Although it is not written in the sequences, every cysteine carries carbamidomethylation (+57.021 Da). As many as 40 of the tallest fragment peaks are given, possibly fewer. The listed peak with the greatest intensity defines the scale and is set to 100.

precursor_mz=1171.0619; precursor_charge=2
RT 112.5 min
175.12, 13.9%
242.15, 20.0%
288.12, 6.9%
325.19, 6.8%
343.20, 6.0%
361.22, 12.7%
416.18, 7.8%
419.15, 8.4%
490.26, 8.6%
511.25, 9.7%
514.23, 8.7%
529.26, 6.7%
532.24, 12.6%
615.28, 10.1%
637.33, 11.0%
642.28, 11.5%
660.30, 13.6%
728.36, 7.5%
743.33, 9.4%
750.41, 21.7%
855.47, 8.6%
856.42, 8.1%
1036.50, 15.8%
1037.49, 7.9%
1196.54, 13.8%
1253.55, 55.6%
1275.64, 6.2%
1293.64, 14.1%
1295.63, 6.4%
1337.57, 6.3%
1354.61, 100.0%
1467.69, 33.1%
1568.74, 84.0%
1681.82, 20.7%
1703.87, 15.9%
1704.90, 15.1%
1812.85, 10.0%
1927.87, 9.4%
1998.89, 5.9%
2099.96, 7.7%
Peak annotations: 175.12 is y1+ | 361.22 is y3+ | 490.26 is y4+ | 637.33 is y5+ | 750.41 is y6+ | 1036.50 is y9+ | 1196.54 is y10+ | 1253.55 is y11+ | 1354.61 is y12+ | 1467.69 is y13+ | 1568.74 is y14+ | 1681.82 is y15+ | 1812.85 is y16+ | 1927.87 is y17+ | 2099.96 is y19+ | 242.15 is b2+ | 343.20 is b3+ | 529.26 is b5+ | 660.30 is b6+ | 1337.57 is y12-NH3+ | 325.19 is b3-H2O+ | 511.25 is b5-H2O+ | 856.42 is b8-H2O+ | 288.12 is internal TAD | 416.18 is internal QTAD
Interpretation: IQTADMITITGCGNDLFESVR
Reliability: very high
Molecular formula: C98H161N27O35S2; Bond coverage: 16 of 20; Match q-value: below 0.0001; From protein: Lysophospholipase (BATR1942_20770, A0ABN3ZIE5); Residues the ladder does not order: I1-Q2, G13-D15, S19-V20

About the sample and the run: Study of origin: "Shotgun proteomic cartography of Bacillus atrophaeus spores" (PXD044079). Material from Bacillus atrophaeus ATCC 9372 was analysed. Conditions of this sample: strain: ATCC 9372; material: spores; extract: SDS-PAGE single band, trypsin digest. Digestion enzyme: trypsin. MS instrument: Q Exactive HF.